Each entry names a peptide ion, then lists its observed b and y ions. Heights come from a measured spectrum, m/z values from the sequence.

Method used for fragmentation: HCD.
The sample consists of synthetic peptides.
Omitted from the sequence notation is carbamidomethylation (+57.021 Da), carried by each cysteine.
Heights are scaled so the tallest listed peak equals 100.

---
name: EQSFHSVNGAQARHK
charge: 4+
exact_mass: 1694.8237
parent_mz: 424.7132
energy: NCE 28
ions:
  147.113: 34  # y(1)
  284.172: 7  # y(2)
  320.188: 6  # y(5)²⁺
  355.706: 5  # y(6)²⁺
  384.217: 52  # y(7)²⁺
  402.215: 94  # y(11)³⁺
  440.273: 6  # y(3)
  441.239: 94  # y(8)²⁺
  451.237: 21  # y(12)³⁺
  480.248: 69  # y(13)³⁺
  490.773: 9  # y(9)²⁺
  534.289: 100  # y(10)²⁺
  602.818: 49  # y(11)²⁺
  639.369: 56  # y(5)
  767.427: 7  # y(7)
  881.470: 9  # y(8)

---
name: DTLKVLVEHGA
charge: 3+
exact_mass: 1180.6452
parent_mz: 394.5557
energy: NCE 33
ions:
  147.076: 7  # y(2)
  217.082: 24  # b(2)
  256.627: 5  # y(5)²⁺
  284.135: 100  # y(3)
  413.178: 45  # y(4)
  426.751: 13  # y(8)²⁺
  458.261: 15  # b(4)
  483.293: 5  # y(9)²⁺
  512.246: 55  # y(5)
  533.816: 3  # y(10)²⁺
  557.329: 35  # b(5)
  625.330: 31  # y(6)
  670.413: 20  # b(6)
  724.399: 28  # y(7)
  852.494: 4  # y(8)

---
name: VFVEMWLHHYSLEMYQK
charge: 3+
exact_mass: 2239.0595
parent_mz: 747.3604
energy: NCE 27
ions:
  147.113: 12  # y(1)
  247.144: 63  # b(2)
  346.213: 4  # b(3)
  569.275: 4  # y(4)
  590.292: 4  # b(9)²⁺
  599.782: 9  # y(9)²⁺
  668.311: 13  # y(10)²⁺
  698.318: 4  # y(5)
  724.853: 5  # y(11)²⁺
  817.893: 20  # y(12)²⁺
  836.403: 10  # b(13)²⁺
  883.413: 17  # y(13)²⁺
  898.434: 4  # y(7)
  901.923: 3  # b(14)²⁺
  947.934: 51  # y(14)²⁺
  997.469: 100  # y(15)²⁺
  1061.497: 4  # y(8)
  1071.003: 21  # y(16)²⁺
  1198.556: 13  # y(9)

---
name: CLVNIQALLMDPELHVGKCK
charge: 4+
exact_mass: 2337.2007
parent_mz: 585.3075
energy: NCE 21
ions:
  147.113: 2  # y(1)
  274.122: 4  # b(2)
  364.697: 32  # y(6)²⁺
  373.190: 3  # b(3)
  438.550: 3  # y(11)³⁺
  476.244: 11  # y(12)³⁺
  487.233: 19  # b(4)
  513.939: 11  # y(13)³⁺
  534.287: 25  # y(9)²⁺
  537.618: 5  # y(14)³⁺
  580.304: 6  # y(15)³⁺
  591.800: 26  # y(10)²⁺
  600.317: 12  # b(5)
  657.321: 91  # y(11)²⁺
  713.863: 100  # y(12)²⁺
  728.376: 10  # b(6)
  728.387: 10  # y(6)
  770.405: 41  # y(13)²⁺
  799.413: 27  # b(7)
  805.923: 55  # y(14)²⁺
  869.953: 4  # y(15)²⁺
  912.497: 16  # b(8)